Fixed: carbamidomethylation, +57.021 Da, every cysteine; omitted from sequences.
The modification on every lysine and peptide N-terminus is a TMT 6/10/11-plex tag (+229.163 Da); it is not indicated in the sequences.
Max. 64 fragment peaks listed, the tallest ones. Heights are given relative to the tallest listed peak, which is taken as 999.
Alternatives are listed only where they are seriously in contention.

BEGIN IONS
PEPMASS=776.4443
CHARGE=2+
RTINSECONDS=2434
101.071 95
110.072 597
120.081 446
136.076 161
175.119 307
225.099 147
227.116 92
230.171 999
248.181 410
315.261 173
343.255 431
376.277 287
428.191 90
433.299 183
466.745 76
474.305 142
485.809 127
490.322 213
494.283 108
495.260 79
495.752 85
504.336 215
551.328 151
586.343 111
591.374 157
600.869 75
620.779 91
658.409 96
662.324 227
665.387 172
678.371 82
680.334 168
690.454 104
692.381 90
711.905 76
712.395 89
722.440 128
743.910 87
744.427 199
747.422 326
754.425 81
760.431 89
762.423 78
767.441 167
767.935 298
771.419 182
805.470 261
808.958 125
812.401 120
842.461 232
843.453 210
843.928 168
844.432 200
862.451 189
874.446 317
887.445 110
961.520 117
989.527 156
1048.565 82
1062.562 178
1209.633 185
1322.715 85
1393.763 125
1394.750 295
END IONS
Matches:
* LFTVDNEAGK, probability 99%
Molecular formula: C64[13C]8H116N14[15N]2O21; Monoisotopic mass: 1550.8710 Da; Intensity explained: 43%; From protein: Alanine--tRNA ligase, cytoplasmic (Aars1, P50475); Residues: 889-898; Taxon: Rattus norvegicus; Neutral mass: 1550.874 Da; Termini: one end was not made by the enzyme; Order not shown by the fragments: N6-E7
Identified fragments:
- imm F, 120.081
- cleaved tag, 230.171
- a1, 315.261
- b1, 343.255
- y1, 376.277
- y2, 433.299
- b2, 490.322
- y3, 504.336
- b3, 591.374
- y5, 747.422
- precursor-H2O 2+, 767.441
- precursor-NH3 2+, 767.935
- b5, 805.470
- y6-H2O, 844.432
- y6, 862.451
- y7, 961.520
- b7, 1048.565
- y8, 1062.562
- y9, 1209.633

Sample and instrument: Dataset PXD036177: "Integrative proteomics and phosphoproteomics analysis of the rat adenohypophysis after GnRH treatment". Source organism: Rattus norvegicus. Cleaved with trypsin. How were the spectra acquired? On Q Exactive HF, using HCD.